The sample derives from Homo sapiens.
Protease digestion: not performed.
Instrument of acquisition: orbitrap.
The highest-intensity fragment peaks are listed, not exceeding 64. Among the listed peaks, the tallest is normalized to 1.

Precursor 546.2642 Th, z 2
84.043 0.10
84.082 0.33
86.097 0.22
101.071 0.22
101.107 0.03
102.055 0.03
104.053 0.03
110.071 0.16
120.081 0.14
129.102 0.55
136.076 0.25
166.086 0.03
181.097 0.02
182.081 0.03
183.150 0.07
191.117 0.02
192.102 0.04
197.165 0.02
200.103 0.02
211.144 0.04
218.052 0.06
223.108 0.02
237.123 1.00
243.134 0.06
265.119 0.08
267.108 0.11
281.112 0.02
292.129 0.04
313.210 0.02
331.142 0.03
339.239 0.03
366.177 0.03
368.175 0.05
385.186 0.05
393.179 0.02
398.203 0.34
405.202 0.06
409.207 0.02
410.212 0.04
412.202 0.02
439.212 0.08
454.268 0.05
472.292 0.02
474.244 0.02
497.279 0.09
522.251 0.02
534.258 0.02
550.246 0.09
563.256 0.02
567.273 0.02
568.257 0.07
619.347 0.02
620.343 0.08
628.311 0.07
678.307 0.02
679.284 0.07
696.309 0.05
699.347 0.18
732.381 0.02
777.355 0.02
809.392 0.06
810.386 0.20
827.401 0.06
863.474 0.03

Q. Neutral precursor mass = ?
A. It comes to 1090.514 Da, via (m/z − 1.00728) × 2.

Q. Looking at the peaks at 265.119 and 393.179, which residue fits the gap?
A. Between the peaks lies a gap of 128.060, matching glutamine (Q), for which the residue mass is 128.059.

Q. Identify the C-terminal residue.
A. Leucine or isoleucine (L/I).

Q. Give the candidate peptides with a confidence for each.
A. TYQAMVHEL
Confidence: near certain

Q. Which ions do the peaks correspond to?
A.
84.043 immonium E-H2O
86.097 immonium L/I
101.071 immonium Q
102.055 immonium E
104.053 immonium M
110.071 immonium H
136.076 immonium Y
200.103 int(QA)
237.123 a2
243.134 y2-H2O
265.119 b2
267.108 int(HE)
292.129 int(YQ)
331.142 int(QAM)
366.177 int(VHE)
368.175 int(MVH)
393.179 b3
398.203 y3
405.202 y7-H2O²⁺
439.212 int(AMVH)
497.279 y4
628.311 y5
699.347 y6
809.392 y7-H2O
810.386 y7-NH3
827.401 y7

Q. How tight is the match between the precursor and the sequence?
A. The mass error is +1.9 ppm, as the calculated m/z is 546.2631.

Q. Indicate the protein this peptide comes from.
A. Vacuolar protein sorting-associated protein 45 (VPS45, Q9NRW7), residues 231 to 239.